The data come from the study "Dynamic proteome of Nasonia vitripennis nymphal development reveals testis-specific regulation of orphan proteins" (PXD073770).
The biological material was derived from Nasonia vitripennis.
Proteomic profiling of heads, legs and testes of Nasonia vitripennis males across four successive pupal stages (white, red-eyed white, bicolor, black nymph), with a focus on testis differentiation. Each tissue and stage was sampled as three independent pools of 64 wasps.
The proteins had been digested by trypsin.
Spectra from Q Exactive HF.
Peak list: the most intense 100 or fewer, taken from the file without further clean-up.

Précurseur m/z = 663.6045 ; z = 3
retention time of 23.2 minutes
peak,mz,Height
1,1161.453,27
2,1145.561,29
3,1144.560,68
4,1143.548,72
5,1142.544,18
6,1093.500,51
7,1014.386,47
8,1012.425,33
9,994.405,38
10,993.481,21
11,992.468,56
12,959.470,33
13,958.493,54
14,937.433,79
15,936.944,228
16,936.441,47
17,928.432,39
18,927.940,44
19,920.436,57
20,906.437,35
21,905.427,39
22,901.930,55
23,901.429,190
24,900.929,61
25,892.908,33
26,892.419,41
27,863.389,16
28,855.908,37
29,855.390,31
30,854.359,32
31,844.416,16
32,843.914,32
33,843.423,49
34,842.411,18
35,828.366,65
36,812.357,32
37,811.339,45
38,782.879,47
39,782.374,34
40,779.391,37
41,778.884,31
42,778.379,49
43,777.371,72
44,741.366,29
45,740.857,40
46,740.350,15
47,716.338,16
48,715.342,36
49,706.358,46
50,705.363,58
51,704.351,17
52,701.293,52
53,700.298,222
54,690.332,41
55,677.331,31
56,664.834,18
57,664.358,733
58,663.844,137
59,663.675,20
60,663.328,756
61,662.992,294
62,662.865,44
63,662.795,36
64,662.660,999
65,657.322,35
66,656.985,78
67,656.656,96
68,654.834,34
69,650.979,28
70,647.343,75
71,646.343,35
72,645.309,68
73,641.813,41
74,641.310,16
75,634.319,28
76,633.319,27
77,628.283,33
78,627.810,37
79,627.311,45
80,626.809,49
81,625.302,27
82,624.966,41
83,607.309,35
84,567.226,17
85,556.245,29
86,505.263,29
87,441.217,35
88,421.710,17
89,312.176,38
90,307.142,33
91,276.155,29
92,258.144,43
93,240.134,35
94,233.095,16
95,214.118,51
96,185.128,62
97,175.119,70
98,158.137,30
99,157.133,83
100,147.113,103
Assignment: LC(+57.02)DNHVDC(+57.02)FQGSDEHR
Confidence in the match: secure
Other candidates: none
Monoisotopic mass: 1987.7901 Da | Error: +0.8 ppm | Bond coverage: 8 of 15 | Measured neutral mass: 1987.792 Da
Assigned peaks: 175.119 [y1], 312.176 [y2], 441.217 [y3], 556.245 [y4], 700.298 [y6], 811.339 [y7-NH3], 828.366 [y7], 854.359 [b7], 1014.386 [b8], 1161.453 [b9]